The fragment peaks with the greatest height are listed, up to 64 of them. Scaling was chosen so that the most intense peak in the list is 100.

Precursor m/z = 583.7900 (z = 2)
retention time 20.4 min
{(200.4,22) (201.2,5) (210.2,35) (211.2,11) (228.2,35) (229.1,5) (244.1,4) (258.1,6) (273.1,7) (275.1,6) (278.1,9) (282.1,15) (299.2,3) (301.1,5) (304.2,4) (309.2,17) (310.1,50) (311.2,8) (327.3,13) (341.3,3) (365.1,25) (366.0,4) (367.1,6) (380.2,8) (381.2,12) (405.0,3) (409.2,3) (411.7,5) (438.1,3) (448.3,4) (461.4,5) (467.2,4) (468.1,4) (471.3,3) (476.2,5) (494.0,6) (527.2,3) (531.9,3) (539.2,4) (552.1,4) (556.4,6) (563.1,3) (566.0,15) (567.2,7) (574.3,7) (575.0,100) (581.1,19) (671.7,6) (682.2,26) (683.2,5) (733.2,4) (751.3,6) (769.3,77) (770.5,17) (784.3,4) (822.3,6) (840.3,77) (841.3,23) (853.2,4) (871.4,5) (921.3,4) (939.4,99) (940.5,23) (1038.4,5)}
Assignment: QVVASTSESMK 99%
Mods: none
Elemental formula: C47H83N13O19S
Monoisotopic mass: 1165.5649 Da
Cleavages seen: 9 of 10
Protein match: Uncharacterized ABC transporter permease YknZ (yknZ, O31712)
Protein positions: 99-109
Order not fixed by the main ion series: M10-K11
Ions assigned:
{(200.4,22) [none] (201.2,5) [none] (210.2,35) [b(2)-H2O+] (211.2,11) [none] (228.2,35) [b(2)+] (229.1,5) [none] (244.1,4) [none] (258.1,6) [none] (273.1,7) [none] (275.1,6) [none] (278.1,9) [y(2)+] (282.1,15) [y(5)-H2O++] (299.2,3) [a(3)+] (301.1,5) [none] (304.2,4) [none] (309.2,17) [b(3)-H2O+] (310.1,50) [b(3)-NH3+] (311.2,8) [none] (327.3,13) [b(3)+] (341.3,3) [none] (365.1,25) [y(3)+] (366.0,4) [y(3)+ isotope] (367.1,6) [none] (380.2,8) [b(4)-H2O+] (381.2,12) [b(4)-NH3+] (405.0,3) [none] (409.2,3) [none] (411.7,5) [none] (438.1,3) [none] (448.3,4) [none] (461.4,5) [none] (467.2,4) [b(5)-H2O+] (468.1,4) [none] (471.3,3) [none] (476.2,5) [y(4)-H2O+] (494.0,6) [y(4)+] (527.2,3) [none] (531.9,3) [none] (539.2,4) [none] (552.1,4) [none] (556.4,6) [none] (563.1,3) [none] (566.0,15) [none] (567.2,7) [none] (574.3,7) [none] (575.0,100) [precursor-H2O++] (581.1,19) [y(5)+] (671.7,6) [none] (682.2,26) [y(6)+] (683.2,5) [y(6)+ isotope] (733.2,4) [none] (751.3,6) [y(7)-H2O+] (769.3,77) [y(7)+] (770.5,17) [y(7)+ isotope] (784.3,4) [b(8)-H2O+] (822.3,6) [y(8)-H2O+] (840.3,77) [y(8)+] (841.3,23) [y(8)+ isotope] (853.2,4) [none] (871.4,5) [b(9)-H2O+] (921.3,4) [none] (939.4,99) [y(9)+] (940.5,23) [y(9)+ isotope] (1038.4,5) [y(10)+]}

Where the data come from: The sample originates from Bacillus subtilis subsp. subtilis NCIB 3610 = ATCC 6051 = DSM 10. The sample: strain: NCIB 3610; material: pellicle biofilm cells; time: 28 h. Enzyme used for proteolysis: trypsin. Fragmentation by HCD. Expect fragment mass errors of up to 0.5 m/z.